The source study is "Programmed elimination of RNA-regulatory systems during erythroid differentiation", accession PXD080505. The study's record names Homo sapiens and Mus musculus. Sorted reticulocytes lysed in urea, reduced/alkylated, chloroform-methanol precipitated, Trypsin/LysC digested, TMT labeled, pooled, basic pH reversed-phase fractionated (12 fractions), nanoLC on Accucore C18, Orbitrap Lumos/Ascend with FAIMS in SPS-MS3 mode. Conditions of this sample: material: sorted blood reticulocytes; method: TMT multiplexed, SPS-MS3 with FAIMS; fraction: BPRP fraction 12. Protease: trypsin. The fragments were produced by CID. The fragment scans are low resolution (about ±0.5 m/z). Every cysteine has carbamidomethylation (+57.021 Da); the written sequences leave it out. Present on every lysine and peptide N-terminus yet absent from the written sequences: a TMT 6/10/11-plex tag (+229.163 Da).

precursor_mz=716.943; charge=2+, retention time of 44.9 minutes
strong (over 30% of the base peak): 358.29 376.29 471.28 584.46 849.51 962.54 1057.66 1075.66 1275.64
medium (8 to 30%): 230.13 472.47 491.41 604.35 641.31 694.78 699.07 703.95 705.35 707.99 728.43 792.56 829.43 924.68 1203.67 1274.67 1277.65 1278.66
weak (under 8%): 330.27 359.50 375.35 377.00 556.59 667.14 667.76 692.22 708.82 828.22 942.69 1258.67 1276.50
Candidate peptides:
  QILGSTIDK (near certain)
Modified residues: only the fixed ones; Formula: C58[13C]8H115N13[15N]2O19; Calculated monoisotopic mass: 1431.8703 Da; Matched intensity: 76%; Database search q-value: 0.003; Protein's organism: Mus musculus; Neutral mass: 1431.871 Da
Annotated peaks: {"330.27": "a1", "358.29": "b1 or y1-H2O", "376.29": "y1", "471.28": "b2", "472.47": "b2 13C", "491.41": "y2", "584.46": "b3", "604.35": "y3", "641.31": "b4", "705.35": "y4", "707.99": "parent-H2O^2", "728.43": "b5", "792.56": "y5", "829.43": "b6", "849.51": "y6", "924.68": "b7-H2O", "942.69": "b7", "962.54": "y7", "1057.66": "b8", "1075.66": "y8"}